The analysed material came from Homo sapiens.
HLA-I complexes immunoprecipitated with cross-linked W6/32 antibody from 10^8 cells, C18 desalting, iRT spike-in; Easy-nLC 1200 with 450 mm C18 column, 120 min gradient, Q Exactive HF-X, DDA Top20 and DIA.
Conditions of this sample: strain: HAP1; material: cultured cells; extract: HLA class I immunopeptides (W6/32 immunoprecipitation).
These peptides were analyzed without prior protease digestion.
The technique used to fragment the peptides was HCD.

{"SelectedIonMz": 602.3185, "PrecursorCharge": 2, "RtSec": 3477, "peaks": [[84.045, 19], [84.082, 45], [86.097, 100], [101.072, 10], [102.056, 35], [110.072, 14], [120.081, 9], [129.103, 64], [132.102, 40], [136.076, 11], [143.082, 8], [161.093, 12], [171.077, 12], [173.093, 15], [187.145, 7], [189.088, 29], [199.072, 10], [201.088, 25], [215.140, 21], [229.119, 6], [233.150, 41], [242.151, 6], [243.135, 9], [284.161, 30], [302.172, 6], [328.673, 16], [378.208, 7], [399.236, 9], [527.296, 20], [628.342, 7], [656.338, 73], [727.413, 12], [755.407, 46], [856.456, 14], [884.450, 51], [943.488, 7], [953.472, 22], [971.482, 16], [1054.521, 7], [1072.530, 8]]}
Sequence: RELQEVESTL
Confidence in the match: 0.99
Modified residues: none | Monoisotopic mass: 1202.6143 Da | Mass error: +6.8 ppm | Share of listed intensity explained: 74% | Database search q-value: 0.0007
Ion assignments:
Imm-E-H2O	84.05
Imm-L/I	86.10
Imm-Q	101.07
Imm-E	102.06
y_1	132.10
internal ST-CO	161.09
internal ST-H2O	171.08
internal ST	189.09
y_2-H2O	215.14
internal EV	229.12
y_2	233.15
internal LQ	242.15
internal EL	243.14
y_3-H2O	302.17
b_5++	328.67
b_6++	378.21
b_3	399.24
b_4	527.30
a_5	628.34
b_5	656.34
a_6	727.41
b_6	755.41
a_7	856.46
b_7	884.45
a_8	943.49
b_8-H2O	953.47
b_8	971.48
b_9-H2O	1054.52
b_9	1072.53